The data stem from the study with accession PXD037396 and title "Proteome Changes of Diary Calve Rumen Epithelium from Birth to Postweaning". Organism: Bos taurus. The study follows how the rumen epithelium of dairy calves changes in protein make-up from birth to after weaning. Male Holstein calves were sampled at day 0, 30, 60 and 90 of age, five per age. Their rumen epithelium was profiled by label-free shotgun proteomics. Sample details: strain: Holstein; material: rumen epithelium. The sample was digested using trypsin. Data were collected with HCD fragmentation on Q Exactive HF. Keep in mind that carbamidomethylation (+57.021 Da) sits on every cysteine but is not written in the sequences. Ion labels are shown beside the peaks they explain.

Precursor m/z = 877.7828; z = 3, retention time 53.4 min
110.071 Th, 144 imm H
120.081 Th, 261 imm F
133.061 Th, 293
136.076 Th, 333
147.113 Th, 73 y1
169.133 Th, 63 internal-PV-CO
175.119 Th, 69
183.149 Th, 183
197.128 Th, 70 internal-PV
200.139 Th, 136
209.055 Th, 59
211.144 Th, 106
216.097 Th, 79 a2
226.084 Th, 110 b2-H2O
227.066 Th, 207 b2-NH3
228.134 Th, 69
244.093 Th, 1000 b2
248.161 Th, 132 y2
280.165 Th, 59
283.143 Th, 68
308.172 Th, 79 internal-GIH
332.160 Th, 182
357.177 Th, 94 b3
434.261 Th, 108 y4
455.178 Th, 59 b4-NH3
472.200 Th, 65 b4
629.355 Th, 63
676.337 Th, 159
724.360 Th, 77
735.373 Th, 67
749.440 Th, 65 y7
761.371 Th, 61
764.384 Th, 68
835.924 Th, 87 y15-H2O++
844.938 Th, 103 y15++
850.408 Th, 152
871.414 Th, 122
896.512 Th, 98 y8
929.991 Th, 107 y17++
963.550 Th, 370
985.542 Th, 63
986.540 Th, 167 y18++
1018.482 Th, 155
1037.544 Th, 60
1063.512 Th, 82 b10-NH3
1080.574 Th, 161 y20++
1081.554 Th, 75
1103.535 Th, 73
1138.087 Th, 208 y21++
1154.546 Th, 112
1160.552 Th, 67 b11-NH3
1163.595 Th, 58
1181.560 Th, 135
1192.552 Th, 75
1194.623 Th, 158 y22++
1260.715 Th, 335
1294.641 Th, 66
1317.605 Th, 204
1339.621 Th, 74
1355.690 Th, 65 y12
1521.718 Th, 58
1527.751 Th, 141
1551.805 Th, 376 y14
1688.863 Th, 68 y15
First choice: DQLDSTIGIHPVCAEVFTTLSVTK
ID confidence: 99%
Modified residues: only the fixed ones
Chemical formula: C115H187N29O39S
Monoisotopic mass: 2630.3262 Da
Mass error: +0.2 ppm
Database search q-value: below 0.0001
Protein match: Thioredoxin reductase 1, cytoplasmic (TXNRD1, O62768)
Position in protein: 463-486
Taxon: Bos taurus
Neutral mass: 2630.327 Da
Likely also present: LPSTGEGTQFYLFENVDNAQQFK (3+), giving b2 211.144, y7 850.408, b9 871.414, b10 1018.482, b12 1294.641, y11 1339.621